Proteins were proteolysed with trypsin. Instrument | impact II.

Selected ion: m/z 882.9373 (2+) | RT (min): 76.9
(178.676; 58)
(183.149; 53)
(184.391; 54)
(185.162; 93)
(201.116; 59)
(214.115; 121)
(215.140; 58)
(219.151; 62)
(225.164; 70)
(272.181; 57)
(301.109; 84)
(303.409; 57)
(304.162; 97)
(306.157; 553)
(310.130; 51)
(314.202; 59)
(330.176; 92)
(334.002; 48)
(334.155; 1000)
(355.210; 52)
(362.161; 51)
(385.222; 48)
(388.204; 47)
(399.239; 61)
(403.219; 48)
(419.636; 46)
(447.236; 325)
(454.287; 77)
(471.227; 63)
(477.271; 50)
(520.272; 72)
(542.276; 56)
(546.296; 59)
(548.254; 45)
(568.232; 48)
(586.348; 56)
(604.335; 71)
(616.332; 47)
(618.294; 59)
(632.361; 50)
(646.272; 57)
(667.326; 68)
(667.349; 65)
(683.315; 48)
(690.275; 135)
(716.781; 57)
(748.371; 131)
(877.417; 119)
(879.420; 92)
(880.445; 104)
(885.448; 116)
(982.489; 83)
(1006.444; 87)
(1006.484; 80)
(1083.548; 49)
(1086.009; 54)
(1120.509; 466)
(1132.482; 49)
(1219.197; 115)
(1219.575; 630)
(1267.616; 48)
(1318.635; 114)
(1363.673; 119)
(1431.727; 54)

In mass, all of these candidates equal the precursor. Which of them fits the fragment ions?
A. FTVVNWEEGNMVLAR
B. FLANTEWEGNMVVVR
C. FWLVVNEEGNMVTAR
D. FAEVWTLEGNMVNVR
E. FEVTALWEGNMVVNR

Choose C, FWLVVNEEGNMVTAR.

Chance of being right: 0.99
Interpreted peaks: {"b2": 334.155, "y11": 1219.575, "a2": 306.157, "y10": 1120.509, "b3": 447.236, "y7": 748.371, "y8": 877.417, "y12": 1318.635, "y3-NH3": 330.176, "y9": 1006.444, "internal-WLV": 399.239, "y13": 1431.727}